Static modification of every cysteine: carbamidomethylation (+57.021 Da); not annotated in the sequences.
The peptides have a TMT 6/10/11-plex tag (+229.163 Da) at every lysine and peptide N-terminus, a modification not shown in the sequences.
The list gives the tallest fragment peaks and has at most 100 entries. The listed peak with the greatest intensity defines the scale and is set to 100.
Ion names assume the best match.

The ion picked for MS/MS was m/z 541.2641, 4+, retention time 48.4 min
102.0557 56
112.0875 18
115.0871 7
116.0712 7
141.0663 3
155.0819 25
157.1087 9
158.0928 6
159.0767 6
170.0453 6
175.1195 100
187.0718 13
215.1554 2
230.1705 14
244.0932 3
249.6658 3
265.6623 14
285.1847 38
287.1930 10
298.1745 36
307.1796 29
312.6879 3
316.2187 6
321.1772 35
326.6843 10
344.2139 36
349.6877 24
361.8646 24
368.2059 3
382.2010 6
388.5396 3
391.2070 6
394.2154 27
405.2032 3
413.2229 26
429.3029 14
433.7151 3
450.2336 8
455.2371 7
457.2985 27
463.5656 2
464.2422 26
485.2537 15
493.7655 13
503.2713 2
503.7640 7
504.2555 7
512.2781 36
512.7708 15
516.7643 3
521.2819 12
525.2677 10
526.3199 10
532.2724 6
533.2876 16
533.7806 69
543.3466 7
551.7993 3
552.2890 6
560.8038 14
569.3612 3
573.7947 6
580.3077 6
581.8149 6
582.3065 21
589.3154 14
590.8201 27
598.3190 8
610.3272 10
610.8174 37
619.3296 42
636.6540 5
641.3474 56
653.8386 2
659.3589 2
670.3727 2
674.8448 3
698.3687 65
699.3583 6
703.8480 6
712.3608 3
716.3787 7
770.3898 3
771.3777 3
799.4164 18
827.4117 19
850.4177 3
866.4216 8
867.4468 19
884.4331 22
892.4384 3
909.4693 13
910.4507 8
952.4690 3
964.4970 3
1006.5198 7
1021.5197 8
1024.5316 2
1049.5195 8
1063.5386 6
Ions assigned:
- 175.1195: y1+ +R
- 265.6623: y4++ +AQR
- 659.3589: y5+ +E
- 716.3787: y6+ +G
- 493.7655: y9++ +GGR
- 361.8646: y10+++ +P
- 590.8201: y11++ +P
- 394.2154: y11+++
- 619.3296: y12++ +G
- 413.2229: y12+++
- 712.3608: y14++ +GE
- 287.1930: b1+ +G
- 344.2139: b2+ +G
- 457.2985: b3+ +L
- 157.1087: y1-H2O+
- 158.0928: y1-NH3+
- 321.1772: y5-H2O++
- 699.3583: y6-NH3+
- 349.6877: y6-H2O++
- 485.2537: y9-NH3++
- 533.2876: y10-H2O++
- 533.7806: y10-NH3++
- 581.8149: y11-H2O++
- 582.3065: y11-NH3++
- 610.3272: y12-H2O++
- 610.8174: y12-NH3++
- 703.8480: y14-NH3++
- 526.3199: b4-H3PO4+
- 641.3474: b5-H3PO4+
- 698.3687: b6-H3PO4+
- 827.4117: b7-H3PO4+
- 884.4331: b8-H3PO4+
- 674.8448: b13-H3PO4++
- 316.2187: a2+
- 429.3029: a3+
- 155.0819: internal GP
- 159.0767: internal GE-CO
- 187.0718: internal GE
- 244.0932: internal GEG
- 368.2059: internal PGGR
- 102.0557: imm(E)
- 112.0875: imm(R-NH3)
- 230.1705: intact tag
Suggested sequence: GGLS(ph)DGEGPPGGRGEAQRR
Probability correct: 99%
Modified residues: phosphorylation on S4
Theoretical neutral mass: 2161.0228 Da
Error: +2.1 ppm
Explained intensity: 66%
Backbone bonds with an ion: 12 of 18
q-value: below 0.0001
Species: Mus musculus

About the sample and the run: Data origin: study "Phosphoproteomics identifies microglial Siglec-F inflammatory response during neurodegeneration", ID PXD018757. In terms of species, the sample is from Mus musculus. Experimental condition: method: TMT labelled, phosphopeptide enrichment, LC-MS/MS. Protein digestion was performed with trypsin. Fragmentation | HCD.